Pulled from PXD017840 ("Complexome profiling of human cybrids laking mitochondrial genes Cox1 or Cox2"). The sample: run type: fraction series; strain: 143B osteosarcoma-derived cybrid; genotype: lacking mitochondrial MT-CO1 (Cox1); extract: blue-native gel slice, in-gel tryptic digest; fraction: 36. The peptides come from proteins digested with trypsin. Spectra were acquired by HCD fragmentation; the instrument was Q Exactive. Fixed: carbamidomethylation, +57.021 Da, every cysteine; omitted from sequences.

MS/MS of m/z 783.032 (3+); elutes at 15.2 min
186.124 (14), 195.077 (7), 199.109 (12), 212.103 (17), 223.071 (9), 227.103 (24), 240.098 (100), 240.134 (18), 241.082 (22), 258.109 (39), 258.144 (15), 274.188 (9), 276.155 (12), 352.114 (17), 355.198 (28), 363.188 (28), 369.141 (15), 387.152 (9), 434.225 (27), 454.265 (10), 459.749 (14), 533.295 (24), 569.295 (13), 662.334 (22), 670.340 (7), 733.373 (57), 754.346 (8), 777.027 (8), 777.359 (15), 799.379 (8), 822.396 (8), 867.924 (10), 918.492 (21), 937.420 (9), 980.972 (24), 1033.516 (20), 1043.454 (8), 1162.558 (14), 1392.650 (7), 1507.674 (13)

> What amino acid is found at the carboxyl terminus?
K = lysine.

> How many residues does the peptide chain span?
21 residues in total.

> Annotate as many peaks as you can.
276.155 y2; 363.188 y3; 434.225 y4; 533.295 y5; 662.334 y6; 733.373 y7; 918.492 y9; 459.749 y9++; 1033.516 y10; 1162.558 y11; 1392.650 y13; 1507.674 y14; 754.346 y14++; 867.924 y16++; 980.972 y18++; 258.109 b2; 387.152 b3; 258.144 y2-H2O; 240.098 b2-H2O; 241.082 b2-NH3; 369.141 b3-H2O; 822.396 b7-H2O; 937.420 b8-H2O; 777.027 parent-H2O+++; 777.359 parent-NH3+++; 186.124 internal GK; 199.109 internal EP-CO; 227.103 internal EP; 355.198 internal PEK; 454.265 internal PEKV; 569.295 internal PEKVD; 670.340 internal PEKVDT

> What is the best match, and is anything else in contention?
EQEPEKVDTEEDGKAEVASEK 0.99

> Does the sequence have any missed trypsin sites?
Missed cleavages: 2; C-terminal to K6 and K14.

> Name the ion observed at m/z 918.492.
The peak at m/z 918.492 is assigned to y9, which represents the last 9 residues (GKAEVASEK), charge 1+.

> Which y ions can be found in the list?
y2, y3, y4, y5, y6, y7, y9, y10, y11, y13, y14, y16 and y18.